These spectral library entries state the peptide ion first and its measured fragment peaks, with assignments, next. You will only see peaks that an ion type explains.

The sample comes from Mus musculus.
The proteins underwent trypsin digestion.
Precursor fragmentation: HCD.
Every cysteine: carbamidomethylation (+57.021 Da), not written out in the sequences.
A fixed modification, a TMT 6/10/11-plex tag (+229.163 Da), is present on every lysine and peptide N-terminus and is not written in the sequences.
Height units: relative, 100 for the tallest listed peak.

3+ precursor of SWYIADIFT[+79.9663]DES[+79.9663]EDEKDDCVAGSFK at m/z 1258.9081
102.056 12 immonium E
120.081 12 immonium F
136.076 17 immonium Y
159.092 8 immonium W
230.171 100 whole tag
317.203 22 b1
376.277 27 y1
503.283 18 b2
523.347 8 y2
638.355 6 a3
666.347 37 b3
667.396 11 y4
738.435 11 y5
779.428 24 b4
850.468 16 b5
857.449 13 y11²⁺
965.497 41 b6
997.535 15 y7
1078.574 10 b7
1112.558 9 y8
Probability correct: 99%

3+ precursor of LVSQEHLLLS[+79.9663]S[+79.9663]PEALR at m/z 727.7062
101.072 3 immonium Q
102.056 10 immonium E
110.072 100 immonium H
158.093 2 y1-NH3
175.120 16 y1
223.156 2 HL-CO internal
227.103 2 PE internal
230.171 12 whole tag
251.151 3 HL internal
267.110 2 EH internal
288.204 3 y2
298.141 2 PEA internal
343.255 6 b1
359.241 7 y3
442.324 9 b2
453.258 4 b6-H2O²⁺
453.753 3 b6-NH3²⁺
462.263 53 b6²⁺
518.805 14 b7²⁺
519.307 15 b7²⁺ 13C
529.355 4 b3
575.347 5 b8²⁺
575.848 7 b8²⁺ 13C
585.338 23 y5
629.420 3 a4
639.406 3 b4-H2O
654.360 2 y6-H3PO4
657.416 12 b4
758.462 7 a5
786.458 40 b5
923.516 4 b6
Probability correct: 99%